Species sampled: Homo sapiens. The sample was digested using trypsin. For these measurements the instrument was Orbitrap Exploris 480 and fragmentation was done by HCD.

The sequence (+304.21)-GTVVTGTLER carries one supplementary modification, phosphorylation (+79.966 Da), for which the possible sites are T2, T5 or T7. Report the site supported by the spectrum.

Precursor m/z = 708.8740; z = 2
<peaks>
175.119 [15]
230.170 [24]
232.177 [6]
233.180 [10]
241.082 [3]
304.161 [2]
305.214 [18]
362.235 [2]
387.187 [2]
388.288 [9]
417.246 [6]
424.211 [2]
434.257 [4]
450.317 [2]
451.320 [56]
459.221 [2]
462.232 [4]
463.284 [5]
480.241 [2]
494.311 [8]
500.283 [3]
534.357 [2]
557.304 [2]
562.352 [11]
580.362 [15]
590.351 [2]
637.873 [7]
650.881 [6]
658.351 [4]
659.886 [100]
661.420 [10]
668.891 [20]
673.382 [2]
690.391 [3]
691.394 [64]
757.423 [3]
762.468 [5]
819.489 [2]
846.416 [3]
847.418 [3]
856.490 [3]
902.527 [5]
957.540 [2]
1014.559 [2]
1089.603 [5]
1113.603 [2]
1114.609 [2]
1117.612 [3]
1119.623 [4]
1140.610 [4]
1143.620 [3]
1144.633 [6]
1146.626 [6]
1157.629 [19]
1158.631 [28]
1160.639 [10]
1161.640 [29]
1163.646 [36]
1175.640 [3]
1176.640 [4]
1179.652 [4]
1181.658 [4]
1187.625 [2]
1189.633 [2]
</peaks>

The evidence from b5 at 762.468 and b6 at 819.489 fits T7 and not T5. Ion(s) b2 at 463.284, b3 at 562.352 and b4 at 661.420: match for T7, no match for T2. The modification is assigned to T7: (+304.21)-GTVVTGT(+79.97)LER.

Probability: 0.99
What each peak is:
175.119,y1
304.161,y2
305.214,whole tag
362.235,b1
417.246,y3
463.284,b2
500.283,y4-H3PO4
534.357,a3
557.304,y5-H3PO4
562.352,b3
658.351,y6-H3PO4
659.886,parent-H3PO4++
661.420,b4
757.423,y7-H3PO4
762.468,b5
819.489,b6
856.490,y8-H3PO4
902.527,b7-H3PO4
957.540,y9-H3PO4